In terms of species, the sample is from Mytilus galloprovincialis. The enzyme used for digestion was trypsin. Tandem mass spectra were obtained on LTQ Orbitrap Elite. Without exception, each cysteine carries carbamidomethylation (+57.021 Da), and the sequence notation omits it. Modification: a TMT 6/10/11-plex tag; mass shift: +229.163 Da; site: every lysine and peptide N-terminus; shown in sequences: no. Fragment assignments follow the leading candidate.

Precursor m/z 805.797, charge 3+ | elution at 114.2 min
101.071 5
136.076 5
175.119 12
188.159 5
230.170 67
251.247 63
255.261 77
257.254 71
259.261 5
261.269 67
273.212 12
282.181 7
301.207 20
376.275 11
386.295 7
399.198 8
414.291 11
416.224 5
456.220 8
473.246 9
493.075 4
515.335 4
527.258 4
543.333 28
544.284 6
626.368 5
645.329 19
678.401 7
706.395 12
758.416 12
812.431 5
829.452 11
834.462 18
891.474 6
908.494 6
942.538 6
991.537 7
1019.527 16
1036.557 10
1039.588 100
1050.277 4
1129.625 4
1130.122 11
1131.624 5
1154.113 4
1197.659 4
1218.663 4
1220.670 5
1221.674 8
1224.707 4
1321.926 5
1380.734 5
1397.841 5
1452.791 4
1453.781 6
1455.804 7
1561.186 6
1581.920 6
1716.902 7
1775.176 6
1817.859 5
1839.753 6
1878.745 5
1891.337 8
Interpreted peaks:
175.119	y1
416.224	y4
473.246	y5
544.284	y6
645.329	y7
758.416	y8
829.452	y9
942.538	y10
1039.588	y11
1581.920	y14
301.207	b1
414.291	b2
543.333	b3
706.395	b4
834.462	b5
891.474	b6
1019.527	b7
399.198	y4-NH3
456.220	y5-NH3
527.258	y6-NH3
812.431	y9-NH3
273.212	a1
386.295	a2
515.335	a3
678.401	a4
991.537	a7
282.181	int. PLA
101.071	imm. Q
136.076	imm. Y
230.170	whole tag
Likeliest peptide: AIEYQGQKPLAITAGPGSR
Estimated confidence: confident
Modified residues: only the fixed ones | Theoretical neutral mass: 2414.3687 Da | Explained intensity: 49% | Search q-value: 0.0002 | Source protein: Uncharacterized protein (MGAL_10B021717, A0A8B6FP69) | Residues: 53-71 | Precursor neutral mass: 2414.369 Da